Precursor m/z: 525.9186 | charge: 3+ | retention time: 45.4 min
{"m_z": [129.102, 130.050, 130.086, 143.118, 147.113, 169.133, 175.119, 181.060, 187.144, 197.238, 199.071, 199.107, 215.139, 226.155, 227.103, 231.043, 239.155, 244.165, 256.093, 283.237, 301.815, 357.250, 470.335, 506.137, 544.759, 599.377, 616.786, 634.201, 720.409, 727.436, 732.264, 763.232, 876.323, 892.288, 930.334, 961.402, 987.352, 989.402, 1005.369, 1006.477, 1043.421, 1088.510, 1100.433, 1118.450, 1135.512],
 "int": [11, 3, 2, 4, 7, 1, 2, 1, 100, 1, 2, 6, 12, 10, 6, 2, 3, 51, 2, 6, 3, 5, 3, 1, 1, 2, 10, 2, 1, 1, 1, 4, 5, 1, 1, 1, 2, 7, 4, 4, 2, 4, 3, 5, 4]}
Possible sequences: {"TIPEC(gsh)QELLPK": "probable, 90%"}
Monoisotopic mass: 1574.7320 Da
Error: +1.2 ppm
Cleavages seen: 8 of 10
From protein: Citrate synthase (SMACR_02401, A0A8S8ZFM5)
Species: Sordaria macrospora
Observed mass: 1574.734 Da
Stretches of unproven order: T1-I2, P3-E4
Identified fragments: 187.144 (a2), 244.165 (y2), 215.139 (b2), 129.102 (y1-H2O), 226.155 (y2-H2O), 147.113 (y1), 227.103 (int. PE), 199.107 (int. PE-CO), 357.250 (y3), 1005.369 (int. PEC(gsh)QEL), 1135.512 (y7), 470.335 (y4), 130.086 (y1-NH3), 599.377 (y5), 727.436 (y6), 892.288 (int. PEC(gsh)QE)

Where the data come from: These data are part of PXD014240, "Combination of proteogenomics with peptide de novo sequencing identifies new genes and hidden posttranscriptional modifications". The sample comes from Sordaria macrospora. The sample: strain: R19027 (wild type); genotype: wild type; genome: PRJNA391581; material: mycelium; time: 7 days; medium: BMM liquid medium; method: trypsin digestion, pH 8. The protease here was trypsin.